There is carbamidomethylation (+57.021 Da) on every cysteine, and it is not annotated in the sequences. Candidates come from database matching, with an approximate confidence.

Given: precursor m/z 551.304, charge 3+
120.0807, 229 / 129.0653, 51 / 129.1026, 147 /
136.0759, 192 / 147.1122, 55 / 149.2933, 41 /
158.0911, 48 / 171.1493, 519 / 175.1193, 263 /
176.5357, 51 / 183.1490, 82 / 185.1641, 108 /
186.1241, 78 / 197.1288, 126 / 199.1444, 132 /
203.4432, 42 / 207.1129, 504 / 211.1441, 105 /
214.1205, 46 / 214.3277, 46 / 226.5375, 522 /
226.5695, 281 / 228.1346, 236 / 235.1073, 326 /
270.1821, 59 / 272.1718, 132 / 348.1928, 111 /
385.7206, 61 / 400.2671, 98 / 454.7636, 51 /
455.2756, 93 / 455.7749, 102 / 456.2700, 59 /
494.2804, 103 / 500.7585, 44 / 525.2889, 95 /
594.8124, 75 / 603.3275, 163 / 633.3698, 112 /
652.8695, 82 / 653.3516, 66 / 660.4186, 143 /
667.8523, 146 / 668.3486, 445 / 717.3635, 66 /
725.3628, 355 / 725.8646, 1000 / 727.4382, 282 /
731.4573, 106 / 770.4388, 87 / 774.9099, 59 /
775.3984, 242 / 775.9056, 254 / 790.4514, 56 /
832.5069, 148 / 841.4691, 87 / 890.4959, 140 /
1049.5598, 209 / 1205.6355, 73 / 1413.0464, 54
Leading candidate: SFIVGVGCTAFIKPR
Certainty: 0.99
Modifications: only the fixed ones | Formula: C76H122N20O19S | Theoretical neutral mass: 1650.8916 Da | Matched intensity: 30% | Precursor neutral mass: 1650.890 Da
Ion assignments: F immonium = 120.0807, y1-17 = 158.0911, y1 = 175.1193, a2 = 207.1129, internal GVG = 214.1205, b2 = 235.1073, internal IVG = 270.1821, y2 = 272.1718, b3 = 348.1928, y3 = 400.2671, y9^2+ = 525.2889, y11-17^2+ = 594.8124, y11^2+ = 603.3275, y12^2+ = 652.8695, y5 = 660.4186, y6 = 731.4573, y7 = 832.5069, y9 = 1049.5598, y11 = 1205.6355

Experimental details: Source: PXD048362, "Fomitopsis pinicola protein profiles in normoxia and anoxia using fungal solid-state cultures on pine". Species of origin: Fomitopsis pinicola. Cleaved with trypsin. Run on Orbitrap Exploris 480.